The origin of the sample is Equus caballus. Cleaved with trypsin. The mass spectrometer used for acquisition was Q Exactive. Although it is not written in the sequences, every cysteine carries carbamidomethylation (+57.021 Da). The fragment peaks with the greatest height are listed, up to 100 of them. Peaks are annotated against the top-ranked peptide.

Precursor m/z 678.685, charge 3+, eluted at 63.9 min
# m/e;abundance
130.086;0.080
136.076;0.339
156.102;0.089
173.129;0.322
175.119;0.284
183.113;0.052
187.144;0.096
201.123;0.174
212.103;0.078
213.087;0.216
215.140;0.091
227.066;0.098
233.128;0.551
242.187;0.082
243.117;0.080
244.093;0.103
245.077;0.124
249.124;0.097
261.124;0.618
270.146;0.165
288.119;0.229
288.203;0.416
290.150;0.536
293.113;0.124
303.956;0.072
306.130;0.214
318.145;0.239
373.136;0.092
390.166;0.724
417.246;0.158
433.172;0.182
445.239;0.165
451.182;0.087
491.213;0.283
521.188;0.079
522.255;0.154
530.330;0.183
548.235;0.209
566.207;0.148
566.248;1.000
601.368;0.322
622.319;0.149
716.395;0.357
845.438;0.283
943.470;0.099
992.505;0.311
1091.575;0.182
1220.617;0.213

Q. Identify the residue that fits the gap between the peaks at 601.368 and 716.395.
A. The gap is 115.027, which matches aspartate (D), residue mass 115.027.

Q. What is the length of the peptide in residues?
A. Number of residues: 17.

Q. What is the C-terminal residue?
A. Residue: arginine (R).

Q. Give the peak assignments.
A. 175.119 y1; 288.203 y2; 417.246 y3; 530.330 y4; 601.368 y5; 716.395 y6; 845.438 y7; 992.505 y8; 1091.575 y9; 1220.617 y10; 201.123 b2; 943.470 b8; 183.113 b2-H2O; 173.129 a2; 373.136 internal QDE; 491.213 internal VFED

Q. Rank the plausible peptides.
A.
  VTQDELKEVFEDALEIR (99%)